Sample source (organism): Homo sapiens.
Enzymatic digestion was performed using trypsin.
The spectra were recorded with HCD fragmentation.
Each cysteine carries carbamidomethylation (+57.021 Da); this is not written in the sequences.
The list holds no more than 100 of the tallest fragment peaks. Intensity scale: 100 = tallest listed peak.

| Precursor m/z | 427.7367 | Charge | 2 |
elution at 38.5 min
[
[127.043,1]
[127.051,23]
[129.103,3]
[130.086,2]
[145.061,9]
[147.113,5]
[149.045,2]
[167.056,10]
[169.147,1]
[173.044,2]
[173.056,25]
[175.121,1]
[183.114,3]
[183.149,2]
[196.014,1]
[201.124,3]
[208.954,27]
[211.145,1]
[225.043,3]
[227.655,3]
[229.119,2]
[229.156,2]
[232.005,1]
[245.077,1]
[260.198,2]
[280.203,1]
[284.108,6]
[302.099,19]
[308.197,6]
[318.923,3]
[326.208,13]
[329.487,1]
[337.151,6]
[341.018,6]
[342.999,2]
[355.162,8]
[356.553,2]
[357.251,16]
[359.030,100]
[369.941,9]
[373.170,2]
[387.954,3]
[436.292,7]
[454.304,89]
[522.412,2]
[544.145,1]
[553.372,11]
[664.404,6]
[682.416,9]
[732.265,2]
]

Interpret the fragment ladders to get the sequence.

The precursor ion (m/z 427.7367, charge 2+) has a neutral mass of 853.459 Da.

Beginning at water plus a proton (19.018), read the y ions from the C-terminus:
y1 147.113: +128.095 = K
y2 260.198: +113.085 = L/I
y3 357.251: +97.053 = P
y4 454.304: +97.053 = P
y5 553.372: +99.068 = V
y6 682.416: +129.044 = E
The last y ion falls 172.05 short of MH+, which corresponds to possibly D + G

b-ion series, N-terminus onward, starting at 1.007 (a proton):
b2 173.056: +172.049 = possibly D + G
b3 302.099: +129.043 = E

Reading, N- to C-terminus: {172.049}EVPPLK (unresolved stretches are given as masses). L = Leu or Ile.

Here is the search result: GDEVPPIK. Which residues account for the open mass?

GD weighs 172.048, for the gap of 172.049.
Peptide mass: 853.455 Da (calculated).

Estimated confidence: almost certain
Labelled peaks: y1-H2O 129.10, y1-NH3 130.09, a2 145.06, y1 147.11, b2 173.06, internal PI-CO 183.15, internal EV-CO 201.12, internal PI 211.15, y4++ 227.66, internal EV 229.12, internal DE 245.08, y2 260.20, b3 302.10, internal PPI 308.20, y3 357.25, y4-H2O 436.29, y4 454.30, y5 553.37, y6-H2O 664.40, y6 682.42